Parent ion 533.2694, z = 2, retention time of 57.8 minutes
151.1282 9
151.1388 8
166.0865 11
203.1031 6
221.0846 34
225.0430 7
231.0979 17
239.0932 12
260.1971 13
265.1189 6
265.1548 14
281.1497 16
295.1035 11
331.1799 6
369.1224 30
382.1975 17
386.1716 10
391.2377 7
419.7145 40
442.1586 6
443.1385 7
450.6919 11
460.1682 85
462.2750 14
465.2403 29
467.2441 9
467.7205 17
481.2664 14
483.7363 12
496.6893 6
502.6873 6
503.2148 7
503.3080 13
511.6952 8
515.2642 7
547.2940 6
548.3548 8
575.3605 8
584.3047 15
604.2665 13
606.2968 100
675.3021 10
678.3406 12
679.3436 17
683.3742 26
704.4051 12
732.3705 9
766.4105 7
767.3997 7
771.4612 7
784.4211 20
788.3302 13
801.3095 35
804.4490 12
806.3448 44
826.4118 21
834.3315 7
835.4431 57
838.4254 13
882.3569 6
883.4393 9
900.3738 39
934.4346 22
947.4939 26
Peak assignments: y2 +KL 260.1971 | y3 +M 391.2377 | y4 +A 462.2750 | y5 +I 575.3605 | y6 +E 704.4051 | y7 +M 835.4431 | b2 +TE 231.0979 | b5 +MEI 604.2665 | b6 +A 675.3021 | b7 +M 806.3448 | b8 +K 934.4346 | b8 2+ 467.7205 | b7-H2O 788.3302 | a2 203.1031 | internal AMK 331.1799 | internal EMEI 503.2148
What it could be: {"TEMEIAMKL": 0.99}
Modifications: none; Formula: C45H80N10O15S2; Matched intensity: 24%; Bonds covered: 7 of 8; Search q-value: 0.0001

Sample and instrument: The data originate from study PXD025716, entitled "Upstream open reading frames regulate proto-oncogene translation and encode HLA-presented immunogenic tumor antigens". Organism(s): Homo sapiens. Recorded for this sample: material: CD34-enriched hematopoietic progenitor cells from mobilized blood; clinical group: benign (no hematological malignancy); extract: HLA class I peptides (W6/32 immunoaffinity); method: nano-LC-MS/MS, Orbitrap Fusion Lumos, CID, positive. The peptides under study were measured in the absence of a protease digestion step. For these spectra the fragmentation method was CID.